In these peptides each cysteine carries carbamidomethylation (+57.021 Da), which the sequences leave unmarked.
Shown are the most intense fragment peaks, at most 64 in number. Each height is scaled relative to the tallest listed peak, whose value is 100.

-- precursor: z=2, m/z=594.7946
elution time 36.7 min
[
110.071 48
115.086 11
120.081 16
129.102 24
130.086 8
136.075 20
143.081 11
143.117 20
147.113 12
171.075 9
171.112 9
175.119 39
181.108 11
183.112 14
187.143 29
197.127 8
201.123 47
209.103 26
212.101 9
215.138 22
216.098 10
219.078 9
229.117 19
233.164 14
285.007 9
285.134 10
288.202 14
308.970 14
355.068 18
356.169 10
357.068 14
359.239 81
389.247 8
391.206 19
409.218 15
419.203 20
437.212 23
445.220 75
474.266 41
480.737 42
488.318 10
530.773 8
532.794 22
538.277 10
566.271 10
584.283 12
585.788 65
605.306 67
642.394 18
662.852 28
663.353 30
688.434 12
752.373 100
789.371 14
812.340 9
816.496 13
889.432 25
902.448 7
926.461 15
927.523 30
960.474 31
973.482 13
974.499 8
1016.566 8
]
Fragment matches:
175.119  y1 +R
288.202  y2 +L
359.239  y3 +A
474.266  y4 +N[Deamidated]
605.306  y5 +M
752.373  y6 +F
889.432  y7 +H
445.220  y7++
960.474  y8 +A
480.737  y8++
229.117  b2 +EV
437.212  b4 +AH
584.283  b5 +F
419.203  b4-H2O
566.271  b5-H2O
812.340  b7-H2O
201.123  a2
409.218  a4
585.788  precursor-H2O++
143.117  int. VA-CO
171.112  int. VA
181.108  int. AH-CO
209.103  int. AH
285.134  int. HF
356.169  int. AHF
110.071  immonium H
120.081  immonium F
Rank 1: EVAHFMN[Deamidated]ALR
Confidence: confident
Chemical formula: C52H81N15O15S
Taxon: Homo sapiens
Neutral mass: 1187.575 Da
Order not shown by the fragments: E1-V2

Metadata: The biological source of the sample is Homo sapiens. Fragmented using HCD.